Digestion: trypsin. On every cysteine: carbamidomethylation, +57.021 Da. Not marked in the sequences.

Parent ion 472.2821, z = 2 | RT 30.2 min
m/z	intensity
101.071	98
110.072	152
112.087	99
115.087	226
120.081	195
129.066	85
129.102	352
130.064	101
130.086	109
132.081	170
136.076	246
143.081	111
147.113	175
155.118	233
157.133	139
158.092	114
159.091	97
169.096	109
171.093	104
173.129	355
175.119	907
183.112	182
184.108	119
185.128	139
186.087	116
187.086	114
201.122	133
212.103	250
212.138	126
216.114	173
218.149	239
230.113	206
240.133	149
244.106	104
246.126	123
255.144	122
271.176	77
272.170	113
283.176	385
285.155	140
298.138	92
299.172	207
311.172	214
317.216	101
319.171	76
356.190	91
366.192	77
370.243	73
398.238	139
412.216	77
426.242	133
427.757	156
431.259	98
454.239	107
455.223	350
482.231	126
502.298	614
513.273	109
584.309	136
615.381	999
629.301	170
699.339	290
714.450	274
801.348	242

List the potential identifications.
AGTVIANVAK 99%

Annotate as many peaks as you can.
101.071 [a2], 129.066 [b2], 129.102 [y1-18], 130.086 [y1-17], 147.113 [y1], 201.122 [y2-17], 212.103 [b3-18], 218.149 [y2], 230.113 [b3], 285.155 [int. ANV], 299.172 [int. IAN], 311.172 [b4-18], 317.216 [y3], 356.190 [int. ANVA], 398.238 [int. VIAN], 427.757 [y9-18^2], 431.259 [y4], 502.298 [y5], 615.381 [y6], 714.450 [y7]

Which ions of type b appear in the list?
b2 and b3.

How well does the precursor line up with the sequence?
We calculate m/z 472.2822, so the error is -0.2 ppm.

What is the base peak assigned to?
m/z 615.381 is identified as y6, representing the last 6 residues (IANVAK), charge 1+.